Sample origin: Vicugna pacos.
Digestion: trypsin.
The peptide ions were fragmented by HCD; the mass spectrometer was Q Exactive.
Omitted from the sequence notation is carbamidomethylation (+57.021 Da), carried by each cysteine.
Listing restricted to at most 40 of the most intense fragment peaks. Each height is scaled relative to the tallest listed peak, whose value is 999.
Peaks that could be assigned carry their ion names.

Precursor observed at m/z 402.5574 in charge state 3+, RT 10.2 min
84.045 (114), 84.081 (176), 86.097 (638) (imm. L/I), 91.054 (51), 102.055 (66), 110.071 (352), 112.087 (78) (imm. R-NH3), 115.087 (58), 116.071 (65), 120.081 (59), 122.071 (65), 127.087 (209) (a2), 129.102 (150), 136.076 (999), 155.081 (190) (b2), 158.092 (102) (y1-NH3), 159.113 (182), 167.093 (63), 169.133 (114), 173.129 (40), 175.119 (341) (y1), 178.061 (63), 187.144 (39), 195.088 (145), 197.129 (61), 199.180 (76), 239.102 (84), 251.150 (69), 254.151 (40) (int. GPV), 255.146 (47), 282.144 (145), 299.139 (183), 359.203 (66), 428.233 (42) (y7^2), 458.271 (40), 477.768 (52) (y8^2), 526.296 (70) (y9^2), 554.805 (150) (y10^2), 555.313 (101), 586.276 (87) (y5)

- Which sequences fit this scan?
  PGPVIRPCPGR [firm, 99%]

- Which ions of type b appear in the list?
  b2.

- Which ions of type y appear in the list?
  y1, y5, y7, y8, y9 and y10.

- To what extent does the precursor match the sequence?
  The theoretical value, m/z 402.5572, yields a relative error of +0.4 ppm.

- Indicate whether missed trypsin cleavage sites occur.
  No.